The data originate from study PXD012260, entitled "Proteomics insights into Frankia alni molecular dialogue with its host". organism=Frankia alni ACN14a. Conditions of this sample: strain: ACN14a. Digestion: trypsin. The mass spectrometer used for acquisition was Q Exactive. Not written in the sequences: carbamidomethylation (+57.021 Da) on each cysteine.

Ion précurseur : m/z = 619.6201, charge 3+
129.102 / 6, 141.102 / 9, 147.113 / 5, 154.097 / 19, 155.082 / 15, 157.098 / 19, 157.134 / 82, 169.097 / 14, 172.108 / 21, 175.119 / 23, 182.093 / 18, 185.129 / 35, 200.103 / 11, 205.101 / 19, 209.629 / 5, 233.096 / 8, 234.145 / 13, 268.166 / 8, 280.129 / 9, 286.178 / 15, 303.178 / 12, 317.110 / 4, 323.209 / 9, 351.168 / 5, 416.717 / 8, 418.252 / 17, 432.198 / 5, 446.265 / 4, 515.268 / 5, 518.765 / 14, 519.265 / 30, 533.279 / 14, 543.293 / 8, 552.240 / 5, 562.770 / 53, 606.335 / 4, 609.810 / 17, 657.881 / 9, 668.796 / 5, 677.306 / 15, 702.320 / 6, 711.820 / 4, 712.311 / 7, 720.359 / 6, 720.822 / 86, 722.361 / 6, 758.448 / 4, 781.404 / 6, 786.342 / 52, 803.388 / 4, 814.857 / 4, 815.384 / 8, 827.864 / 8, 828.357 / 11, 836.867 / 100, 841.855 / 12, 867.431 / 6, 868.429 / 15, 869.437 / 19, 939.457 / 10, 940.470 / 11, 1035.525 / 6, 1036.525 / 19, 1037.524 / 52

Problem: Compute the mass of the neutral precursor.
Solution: 1855.838 Da, which is the difference m/z − 1.00728 multiplied by 3.

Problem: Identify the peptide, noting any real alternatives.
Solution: ALTMSNDYELADDSRR (prob. 99%)

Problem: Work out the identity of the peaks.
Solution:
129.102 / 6 unassigned, 141.102 / 9 unassigned, 147.113 / 5 unassigned, 154.097 / 19 unassigned, 155.082 / 15 unassigned, 157.098 / 19 unassigned, 157.134 / 82 a2, 169.097 / 14 unassigned, 172.108 / 21 unassigned, 175.119 / 23 y1, 182.093 / 18 unassigned, 185.129 / 35 b2, 200.103 / 11 unassigned, 205.101 / 19 internal-TM-CO, 209.629 / 5 y3^2, 233.096 / 8 internal-TM, 234.145 / 13 unassigned, 268.166 / 8 b3-H2O, 280.129 / 9 unassigned, 286.178 / 15 b3, 303.178 / 12 unassigned, 317.110 / 4 internal-SND, 323.209 / 9 unassigned, 351.168 / 5 y6-H2O^2, 416.717 / 8 y7^2, 418.252 / 17 y3, 432.198 / 5 unassigned, 446.265 / 4 unassigned, 515.268 / 5 y4-H2O, 518.765 / 14 unassigned, 519.265 / 30 unassigned, 533.279 / 14 y4, 543.293 / 8 unassigned, 552.240 / 5 unassigned, 562.770 / 53 y9^2, 606.335 / 4 unassigned, 609.810 / 17 unassigned, 657.881 / 9 unassigned, 668.796 / 5 y11-NH3^2, 677.306 / 15 y11^2, 702.320 / 6 y6-NH3, 711.820 / 4 y12-H2O^2, 712.311 / 7 y12-NH3^2, 720.359 / 6 unassigned, 720.822 / 86 y12^2, 722.361 / 6 unassigned, 758.448 / 4 unassigned, 781.404 / 6 unassigned, 786.342 / 52 y13^2, 803.388 / 4 unassigned, 814.857 / 4 unassigned, 815.384 / 8 unassigned, 827.864 / 8 y14-H2O^2, 828.357 / 11 y14-NH3^2, 836.867 / 100 y14^2, 841.855 / 12 unassigned, 867.431 / 6 unassigned, 868.429 / 15 unassigned, 869.437 / 19 unassigned, 939.457 / 10 unassigned, 940.470 / 11 unassigned, 1035.525 / 6 unassigned, 1036.525 / 19 unassigned, 1037.524 / 52 unassigned